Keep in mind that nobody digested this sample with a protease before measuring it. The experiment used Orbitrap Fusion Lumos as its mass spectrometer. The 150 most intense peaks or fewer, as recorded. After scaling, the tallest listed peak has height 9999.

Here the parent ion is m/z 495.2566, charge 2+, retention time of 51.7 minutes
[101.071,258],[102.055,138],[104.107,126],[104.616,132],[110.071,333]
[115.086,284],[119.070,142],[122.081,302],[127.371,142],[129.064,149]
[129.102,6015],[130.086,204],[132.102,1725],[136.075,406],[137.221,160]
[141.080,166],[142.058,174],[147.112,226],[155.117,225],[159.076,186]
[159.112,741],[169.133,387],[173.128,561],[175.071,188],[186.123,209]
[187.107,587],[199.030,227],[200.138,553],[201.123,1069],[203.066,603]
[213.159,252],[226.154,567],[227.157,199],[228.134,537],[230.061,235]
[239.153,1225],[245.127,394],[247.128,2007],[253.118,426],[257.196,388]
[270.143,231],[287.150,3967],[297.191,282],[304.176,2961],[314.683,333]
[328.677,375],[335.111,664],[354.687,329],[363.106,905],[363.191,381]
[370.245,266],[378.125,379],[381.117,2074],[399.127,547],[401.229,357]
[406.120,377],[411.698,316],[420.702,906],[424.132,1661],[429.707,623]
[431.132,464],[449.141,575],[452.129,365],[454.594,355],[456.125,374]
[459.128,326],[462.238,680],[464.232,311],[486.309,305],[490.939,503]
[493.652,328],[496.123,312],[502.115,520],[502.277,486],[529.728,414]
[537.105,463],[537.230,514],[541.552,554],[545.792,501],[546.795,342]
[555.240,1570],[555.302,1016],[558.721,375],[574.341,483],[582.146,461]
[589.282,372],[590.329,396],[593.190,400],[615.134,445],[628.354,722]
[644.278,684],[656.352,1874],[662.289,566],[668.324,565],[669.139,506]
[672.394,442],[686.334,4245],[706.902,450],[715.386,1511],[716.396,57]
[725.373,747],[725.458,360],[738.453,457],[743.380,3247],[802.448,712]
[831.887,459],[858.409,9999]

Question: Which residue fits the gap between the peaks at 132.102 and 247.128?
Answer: Gap: 115.026 | Match: aspartate (D) | Residue mass: 115.027

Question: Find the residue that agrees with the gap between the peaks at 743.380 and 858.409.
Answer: They sit 115.029 apart, and that matches aspartate (D) (residue mass 115.027).

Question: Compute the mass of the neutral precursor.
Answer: Taking the proton mass 1.00728 off the m/z and then multiplying by 2 gives 988.499 Da.

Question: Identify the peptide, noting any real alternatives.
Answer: FRPPGTSDL
Probability: 99%
Lower-ranked matches: none found

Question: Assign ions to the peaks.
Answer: y1 = 132.10, int GT = 159.08, int SD-CO = 175.07, int SD = 203.07, y2 = 247.13, b2-NH3 = 287.15, b2 = 304.18, b6 2+ = 328.68, b7-H2O 2+ = 363.19, b3 = 401.23, b8-H2O 2+ = 420.70, b8 2+ = 429.71, int PPGTSD = 555.24, b5 = 555.30, y6 = 589.28, a6 = 628.35, b6 = 656.35, y7-H2O = 668.32, y7 = 686.33, a7 = 715.39, a7 isotope = 716.40, b7-H2O = 725.37, b7 = 743.38, b8 = 858.41

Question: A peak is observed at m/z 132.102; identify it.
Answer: The ion observed at m/z 132.102 is y1. It represents the last residue (L), charge 1+.